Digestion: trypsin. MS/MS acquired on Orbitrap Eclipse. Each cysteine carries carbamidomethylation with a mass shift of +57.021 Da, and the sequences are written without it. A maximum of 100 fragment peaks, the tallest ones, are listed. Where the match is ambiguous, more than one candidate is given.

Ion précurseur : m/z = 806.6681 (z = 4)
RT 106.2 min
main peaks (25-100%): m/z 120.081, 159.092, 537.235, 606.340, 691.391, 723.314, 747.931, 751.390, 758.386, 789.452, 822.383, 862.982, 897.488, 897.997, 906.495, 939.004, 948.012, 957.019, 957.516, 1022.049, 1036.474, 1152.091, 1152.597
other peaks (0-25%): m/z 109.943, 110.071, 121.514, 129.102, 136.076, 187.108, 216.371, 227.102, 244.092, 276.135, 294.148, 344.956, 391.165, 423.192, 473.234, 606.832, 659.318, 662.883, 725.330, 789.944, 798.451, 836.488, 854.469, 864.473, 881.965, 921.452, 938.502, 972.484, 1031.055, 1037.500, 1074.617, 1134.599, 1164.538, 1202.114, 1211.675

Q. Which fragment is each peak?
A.
- y(2), 294.148
- y(3), 423.192
- y(4), 537.235
- y(5), 723.314
- y(6), 822.383
- y(7), 921.452
- y(8), 1036.474
- y(9), 1164.538
- b(6), 751.390
- b(7), 864.473
- b(9), 1074.617
- b(10), 1211.675
- b(10)²⁺, 606.340
- b(11)²⁺, 662.883
- b(12)²⁺, 691.391
- b(13)²⁺, 747.931
- b(14)²⁺, 798.451
- b(15)²⁺, 862.982
- b(16)²⁺, 906.495
- b(17)²⁺, 957.019
- b(20)²⁺, 1152.091
- y(1)-H2O, 129.102
- y(4)-CH4SO, 473.234
- y(5)-CH4SO, 659.318
- y(6)-CH4SO, 758.386
- y(8)-CH4SO, 972.484
- b(14)-H2O²⁺, 789.452
- b(14)-NH3²⁺, 789.944
- b(15)-NH3²⁺, 854.469
- b(16)-H2O²⁺, 897.488
- b(17)-H2O²⁺, 948.012
- b(18)-NH3²⁺, 1022.049
- QD internal, 244.092
- FQ internal, 276.135
- FQD internal, 391.165
- Imm-H, 110.071
- Imm-F, 120.081
- Imm-Y, 136.076
- Imm-W, 159.092
- b(16)-H2O²⁺ iso1, 897.997
- b(17)²⁺ iso1, 957.516
- b(20)²⁺ iso1, 1152.597

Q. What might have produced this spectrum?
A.
#1 RLYFGNLPLHLGLTESTFQDVVWNEM(+15.99)K, 0.90

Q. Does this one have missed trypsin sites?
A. Missed sites: 1, after R1.

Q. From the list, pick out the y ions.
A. y2, y3, y4, y5, y6, y7, y8 and y9.

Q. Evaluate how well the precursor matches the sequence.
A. Error in ppm: +8.1 (calculated m/z 806.6616).

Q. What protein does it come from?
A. Splicing factor U2AF family SnRNP auxilary factor large subunit, RRM domain-containing protein (TGME49_319850, A0A125YLN8), residues 268 to 294.